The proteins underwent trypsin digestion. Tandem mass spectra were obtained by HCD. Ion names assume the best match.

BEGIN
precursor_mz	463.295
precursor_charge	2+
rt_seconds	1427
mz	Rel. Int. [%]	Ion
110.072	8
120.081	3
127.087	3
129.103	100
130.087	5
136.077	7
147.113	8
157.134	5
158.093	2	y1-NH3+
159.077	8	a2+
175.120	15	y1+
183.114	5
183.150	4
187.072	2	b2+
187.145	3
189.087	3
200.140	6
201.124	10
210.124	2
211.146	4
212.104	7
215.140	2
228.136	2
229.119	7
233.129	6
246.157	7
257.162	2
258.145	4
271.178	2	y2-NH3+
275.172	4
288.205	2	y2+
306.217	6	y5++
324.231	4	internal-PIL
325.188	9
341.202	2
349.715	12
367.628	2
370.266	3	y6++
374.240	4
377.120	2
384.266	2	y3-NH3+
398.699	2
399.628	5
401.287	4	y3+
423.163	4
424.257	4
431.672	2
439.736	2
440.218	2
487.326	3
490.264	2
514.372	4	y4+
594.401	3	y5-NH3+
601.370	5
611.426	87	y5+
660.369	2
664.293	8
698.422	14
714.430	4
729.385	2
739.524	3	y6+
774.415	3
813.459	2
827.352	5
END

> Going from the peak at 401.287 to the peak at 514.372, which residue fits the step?
Spacing 113.085 -> leucine or isoleucine (L/I), residue mass 113.084.

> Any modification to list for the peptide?
No, none to report.

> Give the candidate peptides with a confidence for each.
DAKPILLR
Confidence: 99%

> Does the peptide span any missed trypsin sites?
Zero missed sites.

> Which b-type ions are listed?
b2.

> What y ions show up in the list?
y1, y2, y3, y4, y5 and y6.

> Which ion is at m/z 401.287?
The peak at m/z 401.287 is y3+: the last 3 residues (LLR), charge 1+.